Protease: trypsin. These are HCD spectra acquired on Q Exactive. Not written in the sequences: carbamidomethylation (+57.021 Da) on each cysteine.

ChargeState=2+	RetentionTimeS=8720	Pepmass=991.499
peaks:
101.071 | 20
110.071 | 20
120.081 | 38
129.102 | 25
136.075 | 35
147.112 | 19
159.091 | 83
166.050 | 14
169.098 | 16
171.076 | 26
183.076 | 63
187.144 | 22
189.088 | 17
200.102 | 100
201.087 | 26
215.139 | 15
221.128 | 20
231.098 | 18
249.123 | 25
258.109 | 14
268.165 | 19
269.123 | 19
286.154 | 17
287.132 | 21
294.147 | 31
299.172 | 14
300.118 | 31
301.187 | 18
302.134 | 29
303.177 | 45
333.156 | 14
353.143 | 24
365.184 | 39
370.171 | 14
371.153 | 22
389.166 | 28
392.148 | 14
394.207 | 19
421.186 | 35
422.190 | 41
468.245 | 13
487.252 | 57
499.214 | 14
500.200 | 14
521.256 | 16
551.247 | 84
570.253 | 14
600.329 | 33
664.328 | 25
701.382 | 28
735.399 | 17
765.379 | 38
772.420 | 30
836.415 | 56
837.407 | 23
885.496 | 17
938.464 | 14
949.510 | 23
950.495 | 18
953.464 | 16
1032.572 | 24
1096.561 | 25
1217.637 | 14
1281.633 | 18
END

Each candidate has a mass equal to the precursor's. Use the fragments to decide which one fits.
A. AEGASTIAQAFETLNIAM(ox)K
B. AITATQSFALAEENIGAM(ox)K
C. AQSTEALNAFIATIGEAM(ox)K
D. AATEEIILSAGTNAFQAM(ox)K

Best fit: C
In terms of matched b and y ions, the counts are 6 for A, 3 for B, 11 for C and 3 for D.

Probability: 0.99
Peak assignments: imm(Q) at 101.071, imm(F) at 120.081, y1-H2O at 129.102, y1 at 147.112, b2-NH3 at 183.076, b2 at 200.102, int. GEA at 258.109, b3-H2O at 269.123, b3 at 287.132, y2 at 294.147, int. ALN at 299.172, y3-CH4SO at 301.187, int. TEA at 302.134, int. NAF at 333.156, y3 at 365.184, b4-H2O at 370.171, b4-NH3 at 371.153, int. STEA at 389.166, y5-CH4SO at 487.252, b5-H2O at 499.214, b5-NH3 at 500.200, y5 at 551.247, b6-H2O at 570.253, y6-CH4SO at 600.329, y6 at 664.328, y7-CH4SO at 701.382, y7 at 765.379, y8-CH4SO at 772.420, y8 at 836.415, y9-CH4SO at 885.496, y10-CH4SO at 1032.572, y10 at 1096.561, y12 at 1281.633